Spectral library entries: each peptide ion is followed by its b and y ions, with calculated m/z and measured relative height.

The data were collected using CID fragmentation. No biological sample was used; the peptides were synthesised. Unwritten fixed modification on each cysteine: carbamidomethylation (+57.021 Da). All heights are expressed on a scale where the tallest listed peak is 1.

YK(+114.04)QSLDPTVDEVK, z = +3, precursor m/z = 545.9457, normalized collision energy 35
<pre>
246.181(0.100) [y2]
345.687(0.080) [y6 2+]
367.695(0.160) [b5 2+]
394.213(1.000) [y7 2+]
406.208(0.070) [b2]
425.209(0.860) [b6 2+]
451.727(0.240) [y8 2+]
473.735(0.060) [b7 2+]
490.251(0.060) [y4]
508.269(0.030) [y9 2+]
524.259(0.080) [b8 2+]
534.267(0.250) [b3]
573.793(0.030) [b9 2+]
589.319(0.060) [y5]
615.814(0.020) [y11 2+]
621.299(0.060) [b4]
631.307(0.020) [b10 2+]
690.367(0.060) [y6]
695.828(0.040) [b11 2+]
734.383(0.200) [b5]
736.883(0.020) [y12 2+]
745.362(0.030) [b12 2+]
787.420(0.390) [y7]
849.410(0.530) [b6]
902.447(0.150) [y8]
</pre>

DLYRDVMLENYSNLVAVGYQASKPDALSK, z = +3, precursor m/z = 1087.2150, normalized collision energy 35
<pre>
315.676(0.020) [y6 2+]
347.229(0.030) [y3]
379.724(0.020) [y7 2+]
392.182(0.020) [b3]
418.266(0.130) [y4]
423.240(0.020) [y8 2+]
458.759(0.040) [y9 2+]
503.755(0.050) [b8 2+]
522.788(0.030) [y10 2+]
533.293(0.020) [y5]
548.283(0.040) [b4]
568.276(0.050) [b9 2+]
604.320(0.100) [y11 2+]
625.298(0.070) [b10 2+]
630.346(0.440) [y6]
632.830(0.120) [y12 2+]
663.310(0.110) [b5]
682.364(0.050) [y13 2+]
706.829(0.050) [b11 2+]
717.883(0.130) [y14 2+]
750.345(0.100) [b12 2+]
758.441(0.170) [y7]
762.378(0.150) [b6]
767.417(0.120) [y15 2+]
807.367(0.150) [b13 2+]
823.959(0.070) [y16 2+]
845.473(0.240) [y8]
863.909(0.790) [b14 2+]
880.981(0.080) [y17 2+]
893.419(0.260) [b7]
913.443(0.150) [b15 2+]
916.510(0.280) [y9]
924.497(0.050) [y18 2+]
998.496(0.170) [b17 2+]
1006.503(0.460) [b8]
1027.007(0.330) [b18 2+]
1044.568(0.370) [y10]
1063.050(0.210) [y20 2+]
1108.538(0.070) [b19 2+]
1127.571(0.050) [y21 2+]
1135.545(0.370) [b9]
1172.568(0.190) [b20 2+]
1184.113(0.080) [y22 2+]
1207.632(0.280) [y11]
1249.588(0.280) [b10]
1251.602(0.190) [b22 2+]
1264.653(1.000) [y12]
1299.168(0.180) [y24 2+]
1315.650(0.070) [b23 2+]
1356.681(0.050) [y25 2+]
1363.722(0.390) [y13]
1364.176(0.290) [b24 2+]
1412.651(0.200) [b11]
1421.689(0.400) [b25 2+]
1434.759(0.500) [y14]
1457.208(0.040) [b26 2+]
1499.683(0.090) [b12]
1513.750(0.120) [b27 2+]
1516.263(0.060) [y27 2+]
1533.827(0.280) [y15]
1557.266(0.100) [b28 2+]
1613.726(0.160) [b13]
1646.911(0.010) [y16]
1726.811(0.090) [b14]
1760.954(0.010) [y17]
1825.879(0.180) [b15]
1847.986(0.030) [y18]
1896.916(0.090) [b16]
1995.984(0.160) [b17]
</pre>

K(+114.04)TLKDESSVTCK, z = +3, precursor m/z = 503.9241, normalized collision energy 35
<pre>
147.113(0.020) [y1]
229.142(0.010) [b3 2+]
254.133(0.060) [y4 2+]
293.190(0.030) [b4 2+]
297.649(0.080) [y5 2+]
307.143(0.150) [y2]
341.165(0.220) [y6 2+]
344.193(0.120) [b2]
350.703(0.260) [b5 2+]
405.687(0.070) [y7 2+]
408.191(1.000) [y3]
415.224(0.650) [b6 2+]
457.277(0.250) [b3]
458.740(0.770) [b7 2+]
507.260(0.080) [y4]
527.248(0.280) [y9 2+]
551.791(0.380) [b9 2+]
583.790(0.480) [y10 2+]
585.372(0.180) [b4]
594.292(0.740) [y5]
602.314(0.080) [b10 2+]
634.314(0.330) [y11 2+]
681.324(0.930) [y6]
682.330(0.370) [b11 2+]
700.399(0.120) [b5]
810.366(0.070) [y7]
829.441(0.160) [b6]
916.473(0.110) [b7]
925.393(0.030) [y8]
1003.505(0.050) [b8]
1102.574(0.010) [b9]
</pre>